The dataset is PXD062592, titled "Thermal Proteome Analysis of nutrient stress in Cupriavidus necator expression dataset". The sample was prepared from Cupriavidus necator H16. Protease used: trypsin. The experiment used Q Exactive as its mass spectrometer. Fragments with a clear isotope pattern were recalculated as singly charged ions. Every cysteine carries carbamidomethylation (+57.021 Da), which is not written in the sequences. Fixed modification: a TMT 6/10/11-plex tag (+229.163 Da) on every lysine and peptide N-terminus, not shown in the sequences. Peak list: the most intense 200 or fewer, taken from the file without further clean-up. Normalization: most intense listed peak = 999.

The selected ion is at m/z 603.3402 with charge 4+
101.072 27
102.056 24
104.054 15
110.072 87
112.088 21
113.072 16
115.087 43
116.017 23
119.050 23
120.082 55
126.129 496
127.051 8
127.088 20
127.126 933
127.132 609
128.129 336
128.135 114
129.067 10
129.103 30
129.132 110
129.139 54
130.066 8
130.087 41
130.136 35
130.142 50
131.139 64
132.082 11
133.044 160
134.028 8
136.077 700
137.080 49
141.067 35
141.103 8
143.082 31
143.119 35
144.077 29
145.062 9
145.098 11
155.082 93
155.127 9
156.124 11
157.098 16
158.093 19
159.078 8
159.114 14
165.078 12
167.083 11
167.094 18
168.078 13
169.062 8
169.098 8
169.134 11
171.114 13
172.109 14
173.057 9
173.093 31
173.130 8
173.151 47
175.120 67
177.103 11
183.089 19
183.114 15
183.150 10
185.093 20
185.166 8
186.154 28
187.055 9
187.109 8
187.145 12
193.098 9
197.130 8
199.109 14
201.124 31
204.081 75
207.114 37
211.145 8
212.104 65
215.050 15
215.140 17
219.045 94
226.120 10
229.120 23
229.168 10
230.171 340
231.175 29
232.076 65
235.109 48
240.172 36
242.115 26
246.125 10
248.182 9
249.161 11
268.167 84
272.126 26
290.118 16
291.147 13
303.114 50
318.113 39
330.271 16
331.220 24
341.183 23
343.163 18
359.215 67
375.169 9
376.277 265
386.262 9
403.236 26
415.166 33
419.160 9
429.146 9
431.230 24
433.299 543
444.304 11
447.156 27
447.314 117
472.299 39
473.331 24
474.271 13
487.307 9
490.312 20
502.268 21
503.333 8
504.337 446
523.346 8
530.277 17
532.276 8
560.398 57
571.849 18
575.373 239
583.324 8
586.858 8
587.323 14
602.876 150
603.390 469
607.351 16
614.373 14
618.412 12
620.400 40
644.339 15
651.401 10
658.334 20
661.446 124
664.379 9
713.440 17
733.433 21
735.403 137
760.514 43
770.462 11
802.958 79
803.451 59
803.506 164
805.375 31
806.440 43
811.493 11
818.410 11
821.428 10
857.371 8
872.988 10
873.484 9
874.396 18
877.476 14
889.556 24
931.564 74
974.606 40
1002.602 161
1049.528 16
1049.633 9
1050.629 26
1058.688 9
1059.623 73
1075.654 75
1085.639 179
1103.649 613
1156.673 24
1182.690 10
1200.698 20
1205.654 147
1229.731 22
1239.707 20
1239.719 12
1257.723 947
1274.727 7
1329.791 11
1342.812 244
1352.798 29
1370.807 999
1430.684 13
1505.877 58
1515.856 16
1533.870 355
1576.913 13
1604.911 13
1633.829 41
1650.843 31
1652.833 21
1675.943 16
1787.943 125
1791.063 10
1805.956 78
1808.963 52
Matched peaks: 376.277: y1; 433.299: y2; 504.337: y3; 575.373: y4; 735.403: y5; 806.440: y6; 877.476: y7; 803.506: b3; 931.564: b4; 1002.602: b5; 1103.649: b6; 1200.698: b7; 1257.723: b8; 1370.807: b9; 1533.870: b10; 1604.911: b11; 802.958: b11(2+); 1675.943: b12; 487.307: y3-17; 1085.639: b6-18; 1182.690: b7-18; 1239.707: b8-18; 1352.798: b9-18; 1515.856: b10-18; 974.606: a5; 1075.654: a6; 1229.731: a8; 1342.812: a9; 1505.877: a10; 1576.913: a11; 115.087: AA-28 internal; 127.088: PG-28 internal; 129.067: AG internal; 143.082: AA internal; 143.119: GL-28 internal; 145.098: AT-28 internal; 155.082: PG internal; 171.114: GL internal; 173.093: AT internal; 199.109: TP internal; 204.081: AC-28 internal; 207.114: YA-28 internal; 232.076: AC internal; 235.109: YA internal; 268.167: PGL internal; 303.114: AAC internal; 431.230: PGLY internal; 502.268: PGLYA internal; 101.072: imm Q; 133.044: imm C(cam); 136.077: imm Y; 230.171: intact tag; 126.129: reporter; 127.126: reporter; 127.132: reporter; 128.129: reporter; 128.135: reporter; 129.132: reporter; 129.139: reporter; 130.136: reporter; 130.142: reporter; 131.139: reporter; 137.080: imm Y M+1; 231.175: intact tag M+1
Best match: KTDQATPGLYAACAAGK [0.95]
Chemical formula: C97[13C]12H179N24[15N]3O31S; Theoretical neutral mass: 2409.3295 Da; Precursor error: +0.9 ppm; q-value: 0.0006; From protein: Type VI secretion system tube protein Hcp (H16_B2432, Q0JYG0); Protein's organism: Cupriavidus necator; Neutral mass: 2409.332 Da; Order taken from the database: K1-D3